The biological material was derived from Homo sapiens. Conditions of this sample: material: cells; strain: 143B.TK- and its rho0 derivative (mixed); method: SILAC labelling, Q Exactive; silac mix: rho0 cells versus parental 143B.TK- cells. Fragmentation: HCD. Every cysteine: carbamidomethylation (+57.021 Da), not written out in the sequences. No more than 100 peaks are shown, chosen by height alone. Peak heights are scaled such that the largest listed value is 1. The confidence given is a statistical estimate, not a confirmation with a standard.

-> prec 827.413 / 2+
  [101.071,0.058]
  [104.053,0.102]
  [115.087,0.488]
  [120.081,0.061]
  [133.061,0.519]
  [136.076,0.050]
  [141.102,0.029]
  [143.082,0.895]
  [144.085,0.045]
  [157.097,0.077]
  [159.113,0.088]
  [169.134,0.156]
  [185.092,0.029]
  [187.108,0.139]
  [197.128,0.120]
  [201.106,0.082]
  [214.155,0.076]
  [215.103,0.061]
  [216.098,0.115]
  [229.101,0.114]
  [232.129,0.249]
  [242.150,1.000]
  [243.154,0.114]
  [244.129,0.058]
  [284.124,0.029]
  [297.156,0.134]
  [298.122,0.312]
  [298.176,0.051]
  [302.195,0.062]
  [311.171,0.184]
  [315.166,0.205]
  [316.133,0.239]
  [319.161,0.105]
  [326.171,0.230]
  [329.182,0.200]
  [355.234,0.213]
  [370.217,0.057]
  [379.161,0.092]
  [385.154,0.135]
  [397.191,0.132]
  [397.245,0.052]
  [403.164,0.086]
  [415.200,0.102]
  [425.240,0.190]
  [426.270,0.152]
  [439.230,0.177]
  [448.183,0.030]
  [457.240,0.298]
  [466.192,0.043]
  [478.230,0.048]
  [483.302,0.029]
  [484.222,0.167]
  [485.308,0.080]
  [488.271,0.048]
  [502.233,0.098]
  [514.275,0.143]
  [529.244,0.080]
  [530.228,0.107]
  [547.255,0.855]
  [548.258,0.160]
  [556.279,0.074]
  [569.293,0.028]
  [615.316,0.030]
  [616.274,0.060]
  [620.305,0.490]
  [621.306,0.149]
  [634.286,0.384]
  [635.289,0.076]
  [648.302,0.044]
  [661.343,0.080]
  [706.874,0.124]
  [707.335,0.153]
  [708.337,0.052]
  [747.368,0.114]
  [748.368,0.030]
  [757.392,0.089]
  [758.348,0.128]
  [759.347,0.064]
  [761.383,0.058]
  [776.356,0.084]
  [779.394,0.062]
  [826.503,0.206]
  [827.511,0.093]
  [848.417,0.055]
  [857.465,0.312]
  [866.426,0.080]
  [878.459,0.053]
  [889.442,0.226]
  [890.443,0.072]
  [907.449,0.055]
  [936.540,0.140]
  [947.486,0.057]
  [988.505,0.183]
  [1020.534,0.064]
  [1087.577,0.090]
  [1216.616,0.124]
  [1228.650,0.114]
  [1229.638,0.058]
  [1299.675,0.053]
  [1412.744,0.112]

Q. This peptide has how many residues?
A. Residues: 15.

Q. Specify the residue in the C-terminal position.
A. Asparagine (N).

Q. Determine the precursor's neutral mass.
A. That works out to 1652.811 Da: (m/z − 1.00728) × 2.

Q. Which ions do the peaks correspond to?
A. 133.061 -> y1 +N, 232.129 -> y2 +V, 319.161 -> y3 +S, 547.255 -> y5 +PM, 634.286 -> y6 +S, 747.368 -> y7 +L, 947.486 -> y9 +SL, 143.082 -> b1 +(+43.01)-V, 242.150 -> b2 +V, 329.182 -> b3 +S, 457.240 -> b4 +Q, 620.305 -> b5 +Y, 707.335 -> b6 +S, 907.449 -> b8 +SL, 1020.534 -> b9 +L, 215.103 -> y2-NH3, 529.244 -> y5-H2O, 530.228 -> y5-NH3, 616.274 -> y6-H2O, 311.171 -> b3-H2O, 439.230 -> b4-H2O, 776.356 -> b7-H2O, 889.442 -> b8-H2O, 115.087 -> a1, 214.155 -> a2, 157.097 -> internal SP-CO, 159.113 -> internal VS-CO, 185.092 -> internal SP, 187.108 -> internal VS, 201.106 -> internal PM-CO, 216.098 -> internal SQ, 229.101 -> internal PM, 297.156 -> internal VSQ-H2O, 298.122 -> internal SPM-H2O, 298.176 -> internal LSP, 315.166 -> internal VSQ, 316.133 -> internal SPM, 379.161 -> internal SQY, 403.164 -> internal SPMS, 415.200 -> internal PMSV, 466.192 -> internal SQYS, 478.230 -> internal VSQY, 101.071 -> imm(Q), 104.053 -> imm(M), 136.076 -> imm(Y), 144.085 -> b1 M+1, 243.154 -> b2 M+1, 548.258 -> y5 M+1, 621.306 -> b5 M+1, 635.289 -> y6 M+1, 708.337 -> b6 M+1, 748.368 -> y7 M+1, 890.443 -> b8-H2O M+1

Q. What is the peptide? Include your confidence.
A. (+43.01)-VVSQYSSLLSPMSVN
Reliability: very high

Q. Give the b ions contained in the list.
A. b1, b2, b3, b4, b5, b6, b8 and b9.